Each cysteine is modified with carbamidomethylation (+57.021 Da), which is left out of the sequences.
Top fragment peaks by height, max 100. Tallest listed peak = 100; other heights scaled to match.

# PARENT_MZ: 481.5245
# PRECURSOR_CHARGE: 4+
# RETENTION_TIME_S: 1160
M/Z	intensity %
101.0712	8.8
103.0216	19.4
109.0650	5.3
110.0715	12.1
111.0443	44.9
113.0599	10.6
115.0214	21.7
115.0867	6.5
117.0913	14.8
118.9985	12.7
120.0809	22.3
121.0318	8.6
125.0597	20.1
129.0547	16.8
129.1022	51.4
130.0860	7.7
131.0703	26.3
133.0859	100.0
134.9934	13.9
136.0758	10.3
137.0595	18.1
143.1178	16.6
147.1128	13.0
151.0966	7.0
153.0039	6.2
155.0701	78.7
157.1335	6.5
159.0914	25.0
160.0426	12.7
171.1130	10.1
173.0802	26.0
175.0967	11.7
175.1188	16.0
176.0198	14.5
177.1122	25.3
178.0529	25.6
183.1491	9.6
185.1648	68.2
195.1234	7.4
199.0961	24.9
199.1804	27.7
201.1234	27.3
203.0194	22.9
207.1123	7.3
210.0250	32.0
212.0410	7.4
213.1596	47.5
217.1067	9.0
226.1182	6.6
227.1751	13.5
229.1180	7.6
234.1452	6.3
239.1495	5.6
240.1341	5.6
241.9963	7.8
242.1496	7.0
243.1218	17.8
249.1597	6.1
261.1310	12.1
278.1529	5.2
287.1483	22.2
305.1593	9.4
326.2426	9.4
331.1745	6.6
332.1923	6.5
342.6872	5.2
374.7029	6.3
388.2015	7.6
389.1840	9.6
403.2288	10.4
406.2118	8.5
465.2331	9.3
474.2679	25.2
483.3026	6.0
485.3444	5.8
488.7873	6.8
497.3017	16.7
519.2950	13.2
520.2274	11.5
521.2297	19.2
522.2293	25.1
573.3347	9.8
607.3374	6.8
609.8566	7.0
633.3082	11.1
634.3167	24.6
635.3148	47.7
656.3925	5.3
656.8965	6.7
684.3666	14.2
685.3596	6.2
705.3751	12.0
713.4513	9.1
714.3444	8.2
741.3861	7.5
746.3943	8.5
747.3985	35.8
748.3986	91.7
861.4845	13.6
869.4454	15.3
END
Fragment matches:
147.11 y(1) +K
278.15 y(2) +M
406.21 y(3) +Q
519.30 y(4) +I
705.38 y(5) +W
497.30 b(8)²⁺
609.86 b(10)²⁺ +PQ
129.10 y(1)-H2O
130.09 y(1)-NH3
388.20 y(3)-H2O
389.18 y(3)-NH3
239.15 b(2)-H2O
240.13 b(2)-NH3
120.08 b(2)-H2O²⁺
488.79 b(8)-NH3²⁺
101.07 Imm-Q
159.09 Imm-W
Suggested sequence: KQKQNRPIPQWIQMK
Chance of being right: 90%
Mods: none
Molecular formula: C86H143N27O21S
Monoisotopic mass: 1922.0673 Da
Matched intensity: 13%
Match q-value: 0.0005
Protein: Large ribosomal subunit protein eL39-like (Rpl39l, Q9CQD0)
Residues: 16-30
Precursor neutral mass: 1922.069 Da
Order taken from the database: K1-I8, P9-Q10

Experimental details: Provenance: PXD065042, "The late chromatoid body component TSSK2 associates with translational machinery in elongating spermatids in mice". Organism(s): Mus musculus. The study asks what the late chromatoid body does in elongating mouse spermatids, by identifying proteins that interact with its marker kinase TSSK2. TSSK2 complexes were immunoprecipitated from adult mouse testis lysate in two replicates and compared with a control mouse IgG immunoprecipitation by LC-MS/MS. Recorded for this sample: strain: C57BL/6; material: testis lysate; treatment: anti-TSSK2 immunoprecipitation; extract: co-immunoprecipitation on Protein G beads. The peptides result from digestion with trypsin. Instrument used: Q Exactive HF. Fragmentation used: HCD.